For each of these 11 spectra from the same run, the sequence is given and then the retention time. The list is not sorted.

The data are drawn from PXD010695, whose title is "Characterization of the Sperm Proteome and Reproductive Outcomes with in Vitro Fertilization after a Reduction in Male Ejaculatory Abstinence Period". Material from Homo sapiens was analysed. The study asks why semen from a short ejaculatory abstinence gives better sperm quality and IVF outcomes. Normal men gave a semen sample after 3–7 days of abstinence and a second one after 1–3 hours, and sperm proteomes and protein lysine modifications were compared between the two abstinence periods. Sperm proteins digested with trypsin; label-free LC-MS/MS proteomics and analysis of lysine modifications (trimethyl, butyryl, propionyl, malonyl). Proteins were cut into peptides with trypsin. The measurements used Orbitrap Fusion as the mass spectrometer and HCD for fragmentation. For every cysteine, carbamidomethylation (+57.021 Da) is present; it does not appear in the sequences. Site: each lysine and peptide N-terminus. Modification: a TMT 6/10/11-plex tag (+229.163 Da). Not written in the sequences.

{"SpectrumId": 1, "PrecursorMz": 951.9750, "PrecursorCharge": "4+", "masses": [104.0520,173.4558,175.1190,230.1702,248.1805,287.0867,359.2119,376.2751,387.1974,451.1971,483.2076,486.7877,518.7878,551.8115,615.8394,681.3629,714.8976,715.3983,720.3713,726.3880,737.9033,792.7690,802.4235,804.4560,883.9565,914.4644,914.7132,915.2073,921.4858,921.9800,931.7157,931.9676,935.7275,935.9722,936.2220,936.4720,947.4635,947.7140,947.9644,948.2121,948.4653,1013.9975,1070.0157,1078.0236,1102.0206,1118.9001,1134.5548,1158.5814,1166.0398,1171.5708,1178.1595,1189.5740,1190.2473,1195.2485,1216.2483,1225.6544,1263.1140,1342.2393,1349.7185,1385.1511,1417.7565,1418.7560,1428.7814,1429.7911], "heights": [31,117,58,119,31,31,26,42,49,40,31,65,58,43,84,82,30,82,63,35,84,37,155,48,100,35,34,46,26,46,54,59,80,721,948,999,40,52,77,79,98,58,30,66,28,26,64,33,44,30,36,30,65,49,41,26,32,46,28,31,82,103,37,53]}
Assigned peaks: 936.4720 parent-CH4SO⁴⁺ iso2 | 936.2220 parent-CH4SO⁴⁺ iso1 | 935.9722 parent-CH4SO⁴⁺ | 802.4235 b9²⁺ | 230.1702 whole tag | 883.9565 b10²⁺ | 948.4653 parent-NH3⁴⁺ iso3 | 737.9033 b8²⁺ | 615.8394 b6²⁺ | 681.3629 b7²⁺ | 948.2121 parent-NH3⁴⁺ iso2 | 947.9644 parent-NH3⁴⁺ iso1 | 1078.0236 b13²⁺ | 486.7877 y6-CH4SO²⁺ | 1013.9975 b12²⁺ | 175.1190 y1 | 518.7878 y6²⁺ | 947.7140 parent-NH3⁴⁺ | 387.1974 y3-CH4SO | 1166.0398 y16²⁺ | 551.8115 b5²⁺ | 947.4635 parent-H2O⁴⁺ | 451.1971 y3 | 1263.1140 b16²⁺ | 104.0520 immonium M | 1385.1511 b18²⁺ | 1118.9001 b21³⁺ | 359.2119 b1
Likeliest peptide: EQEKEQMLEYMEQLQEEDLKDM[Oxidation]ER
Estimated probability: 99%
RT (min): 31.6

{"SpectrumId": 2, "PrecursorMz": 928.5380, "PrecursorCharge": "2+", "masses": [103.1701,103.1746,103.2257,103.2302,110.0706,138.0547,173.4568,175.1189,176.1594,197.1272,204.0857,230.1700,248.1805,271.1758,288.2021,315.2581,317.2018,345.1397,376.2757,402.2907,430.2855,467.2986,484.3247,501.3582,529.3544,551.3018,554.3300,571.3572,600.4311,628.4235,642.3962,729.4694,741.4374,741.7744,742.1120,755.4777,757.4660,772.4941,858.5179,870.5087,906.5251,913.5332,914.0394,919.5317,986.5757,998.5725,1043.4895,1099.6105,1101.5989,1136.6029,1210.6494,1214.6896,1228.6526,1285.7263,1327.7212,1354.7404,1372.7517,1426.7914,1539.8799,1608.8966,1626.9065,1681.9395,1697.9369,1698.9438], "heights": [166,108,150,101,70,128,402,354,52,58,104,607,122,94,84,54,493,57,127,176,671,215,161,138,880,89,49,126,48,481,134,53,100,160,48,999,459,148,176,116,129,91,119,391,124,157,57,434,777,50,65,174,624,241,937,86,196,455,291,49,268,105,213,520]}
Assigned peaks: 755.4777 y7 | 1327.7212 y12 | 529.3544 b3 | 1101.5989 b8 | 430.2855 b2 | 1228.6526 y11 | 230.1700 whole tag | 317.2018 b1 | 628.4235 b4 | 757.4660 b5 | 1426.7914 y13 | 1099.6105 y10 | 919.5317 parent-H2O²⁺ | 175.1189 y1 | 1539.8799 y14 | 1285.7263 b10 | 467.2986 y4-NH3 | 1372.7517 b11 | 858.5179 b6 | 402.2907 a2 | 1214.6896 b9 | 484.3247 y4 | 998.5725 y9 | 501.3582 a3 | 642.3962 y6 | 571.3572 y5 | 986.5757 b7 | 870.5087 y8 | 271.1758 y2-NH3 | 1354.7404 b11-H2O | 288.2021 y2 | 1210.6494 y11-H2O | 197.1272 int. PV | 345.1397 int. TQD | 729.4694 a5 | 554.3300 y5-NH3 | 600.4311 a4
Likeliest peptide: SLVVETQDLASPVLR
Estimated probability: 99%
RT (min): 29.4

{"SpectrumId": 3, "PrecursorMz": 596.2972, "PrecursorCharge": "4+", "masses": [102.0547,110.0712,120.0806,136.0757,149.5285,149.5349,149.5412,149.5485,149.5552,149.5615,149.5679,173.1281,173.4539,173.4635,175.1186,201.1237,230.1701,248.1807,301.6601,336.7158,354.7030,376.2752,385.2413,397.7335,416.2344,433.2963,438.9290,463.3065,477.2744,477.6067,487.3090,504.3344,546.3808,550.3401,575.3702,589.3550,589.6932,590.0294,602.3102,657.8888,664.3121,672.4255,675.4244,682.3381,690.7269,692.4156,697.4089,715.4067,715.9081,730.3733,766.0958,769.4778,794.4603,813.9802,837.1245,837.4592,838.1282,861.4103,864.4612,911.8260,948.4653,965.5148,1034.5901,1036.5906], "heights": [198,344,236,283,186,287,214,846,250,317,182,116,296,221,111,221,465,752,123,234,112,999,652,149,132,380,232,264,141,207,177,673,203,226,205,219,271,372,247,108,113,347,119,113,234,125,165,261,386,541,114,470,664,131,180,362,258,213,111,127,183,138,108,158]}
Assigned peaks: 376.2752 y1 | 504.3344 y3 | 385.2413 y6²⁺ | 730.3733 b4 | 769.4778 y6 | 230.1701 whole tag | 672.4255 y5 | 136.0757 immonium Y | 602.3102 b3 | 336.7158 y5²⁺ | 861.4103 b5 | 575.3702 y4 | 102.0547 immonium E | 487.3090 y3-NH3 | 416.2344 b2
Likeliest peptide: DAWQMTEEEYTPPAGAK
Estimated probability: 98%
RT (min): 26.3

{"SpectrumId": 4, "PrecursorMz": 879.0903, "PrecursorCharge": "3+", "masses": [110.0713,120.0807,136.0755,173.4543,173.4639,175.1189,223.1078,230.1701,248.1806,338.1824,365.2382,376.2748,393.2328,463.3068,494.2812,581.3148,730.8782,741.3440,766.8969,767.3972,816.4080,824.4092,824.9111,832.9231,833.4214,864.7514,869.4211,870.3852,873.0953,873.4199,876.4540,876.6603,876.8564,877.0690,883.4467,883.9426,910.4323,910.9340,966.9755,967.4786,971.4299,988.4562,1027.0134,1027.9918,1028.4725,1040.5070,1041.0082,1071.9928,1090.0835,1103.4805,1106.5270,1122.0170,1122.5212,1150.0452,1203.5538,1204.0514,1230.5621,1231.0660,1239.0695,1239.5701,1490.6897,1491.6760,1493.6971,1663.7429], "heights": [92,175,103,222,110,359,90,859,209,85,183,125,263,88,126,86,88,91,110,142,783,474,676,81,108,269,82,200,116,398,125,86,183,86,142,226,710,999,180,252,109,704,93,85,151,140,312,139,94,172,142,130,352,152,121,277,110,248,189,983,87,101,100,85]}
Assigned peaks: 910.9340 b12²⁺ iso1 | 230.1701 whole tag | 816.4080 y6 | 910.4323 b12²⁺ | 988.4562 y8 | 824.9111 b10²⁺ iso1 | 824.4092 b10²⁺ | 873.4199 parent-NH3³⁺ | 175.1189 y1 | 1041.0082 b14²⁺ iso1 | 393.2328 b1 | 967.4786 b13²⁺ iso1 | 1231.0660 b17²⁺ | 883.9426 y13²⁺ iso1 | 870.3852 b5 | 365.2382 a1 | 966.9755 b13²⁺ | 120.0807 immonium F | 1103.4805 y9 | 883.4467 y13²⁺ | 767.3972 b9²⁺ iso1 | 1040.5070 b14²⁺ | 1122.0170 y17²⁺ | 494.2812 b2 | 873.0953 parent-H2O³⁺ | 766.8969 b9²⁺ | 971.4299 b6 | 833.4214 y12²⁺ iso1 | 136.0755 immonium Y | 741.3440 b4 | 730.8782 y10²⁺ | 581.3148 b3 | 338.1824 y2 | 1027.9918 y15²⁺ | 832.9231 y12²⁺
Likeliest peptide: YTSCETGFKDGDLFMSYR
Estimated probability: 99%
RT (min): 28.0

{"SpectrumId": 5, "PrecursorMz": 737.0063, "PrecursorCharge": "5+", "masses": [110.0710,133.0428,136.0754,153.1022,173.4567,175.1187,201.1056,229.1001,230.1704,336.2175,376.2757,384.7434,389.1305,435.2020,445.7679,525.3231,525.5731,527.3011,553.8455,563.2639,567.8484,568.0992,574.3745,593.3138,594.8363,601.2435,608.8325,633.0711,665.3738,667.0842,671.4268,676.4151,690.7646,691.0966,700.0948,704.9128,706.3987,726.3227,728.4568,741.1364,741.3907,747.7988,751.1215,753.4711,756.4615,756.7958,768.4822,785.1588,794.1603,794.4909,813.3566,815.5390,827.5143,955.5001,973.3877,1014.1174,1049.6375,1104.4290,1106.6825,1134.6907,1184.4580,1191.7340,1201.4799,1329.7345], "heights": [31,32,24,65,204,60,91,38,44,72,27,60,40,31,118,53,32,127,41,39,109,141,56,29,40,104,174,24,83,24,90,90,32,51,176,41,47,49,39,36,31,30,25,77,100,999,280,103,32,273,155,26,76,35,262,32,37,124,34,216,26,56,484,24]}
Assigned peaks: 756.7958 b14³⁺ | 1201.4799 y9 | 794.4909 b15³⁺ | 973.3877 y7 | 1134.6907 b14²⁺ | 700.0948 b12³⁺ | 813.3566 y6 | 1104.4290 y8 | 601.2435 y9²⁺ | 201.1056 int. PM-CO | 676.4151 b11³⁺ | 827.5143 b16³⁺ | 175.1187 y1 | 726.3227 y5 | 230.1704 whole tag | 389.1305 int. PMC | 563.2639 y4 | 229.1001 int. PM | 1049.6375 b12²⁺ | 1014.1174 b11²⁺ | 133.0428 immonium C(cam) | 435.2020 y3 | 815.5390 b3 | 1184.4580 y9-NH3 | 136.0754 immonium Y
Likeliest peptide: KLDREEIKPVMALGIVPMCSYQMER
Estimated probability: 99%
RT (min): 28.9

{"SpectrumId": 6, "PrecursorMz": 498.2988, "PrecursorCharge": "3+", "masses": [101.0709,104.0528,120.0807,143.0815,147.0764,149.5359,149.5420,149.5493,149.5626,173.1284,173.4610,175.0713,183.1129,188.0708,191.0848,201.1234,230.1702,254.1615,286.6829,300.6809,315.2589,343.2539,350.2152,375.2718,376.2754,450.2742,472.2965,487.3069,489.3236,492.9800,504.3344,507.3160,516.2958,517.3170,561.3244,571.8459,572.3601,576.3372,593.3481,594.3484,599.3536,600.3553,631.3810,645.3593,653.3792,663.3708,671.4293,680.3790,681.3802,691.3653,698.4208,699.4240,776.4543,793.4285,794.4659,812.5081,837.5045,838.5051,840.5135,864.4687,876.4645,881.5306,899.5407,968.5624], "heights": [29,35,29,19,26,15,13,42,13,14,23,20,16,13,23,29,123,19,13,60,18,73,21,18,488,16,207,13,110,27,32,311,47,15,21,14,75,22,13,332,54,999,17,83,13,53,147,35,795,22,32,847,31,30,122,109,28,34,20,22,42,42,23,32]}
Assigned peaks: 600.3553 b3 | 699.4240 b4 | 681.3802 y4 | 376.2754 y1 | 594.3484 y3 | 507.3160 y2 | 472.2965 b2 | 671.4293 a4 | 230.1702 whole tag | 794.4659 y5 | 812.5081 b5 | 572.3601 a3 | 343.2539 b1 | 663.3708 y4-H2O | 881.5306 b6-H2O | 104.0528 immonium M | 968.5624 b7-H2O | 776.4543 y5-H2O | 101.0709 immonium Q | 201.1234 int. LS | 147.0764 int. SS-CO | 899.5407 b6 | 576.3372 y3-H2O | 175.0713 int. SS | 254.1615 y2²⁺ | 315.2589 a1 | 183.1129 int. LS-H2O | 173.1284 int. LS-CO
Likeliest peptide: LEQVLSSMK
Estimated probability: 99%
RT (min): 31.8

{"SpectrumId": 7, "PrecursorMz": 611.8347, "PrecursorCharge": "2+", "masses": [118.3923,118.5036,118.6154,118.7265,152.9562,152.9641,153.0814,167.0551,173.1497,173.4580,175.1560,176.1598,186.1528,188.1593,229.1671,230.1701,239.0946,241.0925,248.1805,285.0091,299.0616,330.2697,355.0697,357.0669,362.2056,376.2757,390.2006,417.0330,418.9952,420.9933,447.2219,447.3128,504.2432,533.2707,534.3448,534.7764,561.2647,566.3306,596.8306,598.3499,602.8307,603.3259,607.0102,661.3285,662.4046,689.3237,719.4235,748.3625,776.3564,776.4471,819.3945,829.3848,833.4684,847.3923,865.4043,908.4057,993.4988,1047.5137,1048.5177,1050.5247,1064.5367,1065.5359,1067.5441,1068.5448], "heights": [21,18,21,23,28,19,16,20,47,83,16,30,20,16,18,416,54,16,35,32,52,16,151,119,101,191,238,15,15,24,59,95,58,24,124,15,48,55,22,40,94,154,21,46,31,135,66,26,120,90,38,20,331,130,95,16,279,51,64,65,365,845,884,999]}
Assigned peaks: 230.1701 whole tag | 833.4684 y7 | 390.2006 b1 | 376.2757 y1 | 603.3259 parent-NH3²⁺ | 689.3237 b5 | 847.3923 b7 | 534.3448 y3 | 776.3564 b6 | 362.2056 a1 | 447.3128 y2 | 602.8307 parent-H2O²⁺ | 776.4471 y6 | 719.4235 y5 | 447.2219 b2 | 504.2432 b3 | 561.2647 b4 | 661.3285 a5 | 819.3945 a7 | 662.4046 y4 | 748.3625 a6 | 533.2707 a4 | 829.3848 b7-H2O
Likeliest peptide: CGGGQSAK
Estimated probability: 99%
RT (min): 9.1

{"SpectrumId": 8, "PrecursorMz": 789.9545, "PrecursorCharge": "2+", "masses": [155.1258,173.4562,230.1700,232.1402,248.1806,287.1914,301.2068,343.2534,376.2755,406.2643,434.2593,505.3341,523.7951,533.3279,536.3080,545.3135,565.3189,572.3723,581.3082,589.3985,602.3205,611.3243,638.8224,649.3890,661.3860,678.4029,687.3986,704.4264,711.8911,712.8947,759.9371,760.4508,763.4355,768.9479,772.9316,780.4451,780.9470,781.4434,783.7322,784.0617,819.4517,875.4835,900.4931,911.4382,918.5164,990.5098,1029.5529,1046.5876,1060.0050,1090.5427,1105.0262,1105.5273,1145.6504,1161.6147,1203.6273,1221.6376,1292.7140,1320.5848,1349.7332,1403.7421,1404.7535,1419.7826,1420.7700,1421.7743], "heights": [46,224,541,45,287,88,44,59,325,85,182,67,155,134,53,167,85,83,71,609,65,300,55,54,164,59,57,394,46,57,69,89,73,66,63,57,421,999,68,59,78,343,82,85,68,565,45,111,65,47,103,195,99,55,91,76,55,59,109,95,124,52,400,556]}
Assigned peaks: 781.4434 parent-NH3²⁺ | 589.3985 y3 | 990.5098 b7 | 230.1700 whole tag | 780.9470 parent-H2O²⁺ | 704.4264 y4 | 875.4835 b6 | 376.2755 y1 | 434.2593 b2 | 661.3860 b4 | 523.7951 y7²⁺ | 533.3279 b3 | 1046.5876 y7 | 1145.6504 y8 | 1203.6273 b9 | 760.4508 b5 | 287.1914 b1 | 406.2643 a2 | 572.3723 y3-NH3 | 819.4517 y5 | 918.5164 y6 | 505.3341 a3 | 602.3205 b9²⁺ | 687.3986 y4-NH3 | 1292.7140 y9 | 1029.5529 y7-NH3
Likeliest peptide: GFVQVDDGRK
Estimated probability: 99%
RT (min): 17.9

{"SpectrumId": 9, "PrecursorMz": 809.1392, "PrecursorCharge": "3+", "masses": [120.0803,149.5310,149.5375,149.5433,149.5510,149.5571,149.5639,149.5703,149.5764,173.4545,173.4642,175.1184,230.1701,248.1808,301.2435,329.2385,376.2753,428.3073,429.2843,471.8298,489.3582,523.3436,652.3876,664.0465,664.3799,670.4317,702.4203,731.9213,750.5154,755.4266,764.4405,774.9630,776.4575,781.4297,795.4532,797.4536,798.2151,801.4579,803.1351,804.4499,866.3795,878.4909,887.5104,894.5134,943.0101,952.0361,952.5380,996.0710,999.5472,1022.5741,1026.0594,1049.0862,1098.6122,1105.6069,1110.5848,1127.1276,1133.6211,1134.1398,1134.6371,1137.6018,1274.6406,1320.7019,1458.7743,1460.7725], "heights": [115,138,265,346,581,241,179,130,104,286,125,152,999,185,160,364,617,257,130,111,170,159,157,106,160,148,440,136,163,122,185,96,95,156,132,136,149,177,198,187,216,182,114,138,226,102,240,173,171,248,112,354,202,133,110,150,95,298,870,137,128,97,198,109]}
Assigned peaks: 230.1701 whole tag | 376.2753 y1 | 702.4203 b8²⁺ | 329.2385 b1 | 1049.0862 y13²⁺ | 428.3073 b2 | 1022.5741 y6 | 943.0101 y11²⁺ | 803.1351 parent-H2O³⁺ | 878.4909 y10²⁺ | 999.5472 y12²⁺ | 301.2435 a1 | 523.3436 y2 | 652.3876 y3 | 781.4297 y4 | 670.4317 b4 | 894.5134 y5 | 1137.6018 y7 | 120.0803 immonium F | 887.5104 b11²⁺ | 952.0361 b12²⁺
Likeliest peptide: VVIEFNKDQLEEFK
Estimated probability: 99%
RT (min): 31.3

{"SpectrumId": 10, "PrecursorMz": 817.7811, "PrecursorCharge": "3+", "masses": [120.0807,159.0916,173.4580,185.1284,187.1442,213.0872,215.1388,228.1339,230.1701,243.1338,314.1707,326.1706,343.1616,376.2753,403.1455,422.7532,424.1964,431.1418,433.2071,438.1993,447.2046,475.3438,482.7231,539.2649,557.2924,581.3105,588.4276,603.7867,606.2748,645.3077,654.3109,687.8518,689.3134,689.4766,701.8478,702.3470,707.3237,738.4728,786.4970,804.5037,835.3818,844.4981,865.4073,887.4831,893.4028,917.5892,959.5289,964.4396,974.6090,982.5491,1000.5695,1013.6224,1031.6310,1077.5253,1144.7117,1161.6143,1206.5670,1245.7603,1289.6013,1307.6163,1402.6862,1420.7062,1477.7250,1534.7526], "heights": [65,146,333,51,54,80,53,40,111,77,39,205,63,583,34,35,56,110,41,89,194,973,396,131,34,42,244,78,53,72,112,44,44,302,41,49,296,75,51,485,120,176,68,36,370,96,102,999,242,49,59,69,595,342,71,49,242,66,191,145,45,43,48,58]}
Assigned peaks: 964.4396 b6 | 475.3438 y2 | 1031.6310 y8 | 376.2753 y1 | 804.5037 y5 | 893.4028 b5 | 1077.5253 b7 | 689.4766 y4 | 707.3237 b4 | 588.4276 y3 | 974.6090 y7 | 1206.5670 b8 | 1289.6013 b9-H2O | 159.0916 immonium W | 1307.6163 b9 | 230.1701 whole tag | 917.5892 y6 | 243.1338 int. LE | 1144.7117 y9 | 1013.6224 y8-H2O | 865.4073 a5 | 1245.7603 y10 | 343.1616 int. GGLD | 1534.7526 b12 | 187.1442 int. TL-CO | 215.1388 int. TL | 606.2748 b3 | 185.1284 int. AL | 786.4970 y5-H2O | 1477.7250 b11 | 1402.6862 b10-H2O | 689.3134 b4-H2O | 1420.7062 b10 | 228.1339 int. LGG | 314.1707 int. ALE
Likeliest peptide: ESCTWALETLGGLDTIVK
Estimated probability: 99%
RT (min): 35.2

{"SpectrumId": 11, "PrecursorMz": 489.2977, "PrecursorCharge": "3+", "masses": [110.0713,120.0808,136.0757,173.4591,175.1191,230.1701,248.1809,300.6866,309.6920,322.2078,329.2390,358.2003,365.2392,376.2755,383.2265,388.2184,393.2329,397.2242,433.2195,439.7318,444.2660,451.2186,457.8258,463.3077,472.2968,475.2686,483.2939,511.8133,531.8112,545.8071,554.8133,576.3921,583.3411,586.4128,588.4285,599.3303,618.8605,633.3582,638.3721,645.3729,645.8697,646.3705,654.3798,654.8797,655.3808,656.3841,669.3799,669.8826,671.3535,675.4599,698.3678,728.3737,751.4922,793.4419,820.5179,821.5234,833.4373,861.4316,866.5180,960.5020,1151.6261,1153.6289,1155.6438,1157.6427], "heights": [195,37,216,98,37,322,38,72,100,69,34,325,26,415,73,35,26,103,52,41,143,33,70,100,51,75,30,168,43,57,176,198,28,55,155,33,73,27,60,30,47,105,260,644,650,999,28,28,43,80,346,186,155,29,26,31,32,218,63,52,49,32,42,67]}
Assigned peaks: 376.2755 y1 | 698.3678 b4-NH3 | 358.2003 b4²⁺ | 230.1701 whole tag | 861.4316 b5-NH3 | 136.0757 immonium Y | 511.8133 y6²⁺ | 588.4285 y3 | 751.4922 y4 | 444.2660 b2 | 300.6866 b3²⁺ | 866.5180 y5 | 545.8071 b7²⁺ | 960.5020 b6-NH3 | 439.7318 b5²⁺ | 329.2390 b1 | 483.2939 parent-H2O³⁺ | 583.3411 b3-NH3
Likeliest peptide: VDRDYVLK
Estimated probability: 99%
RT (min): 19.5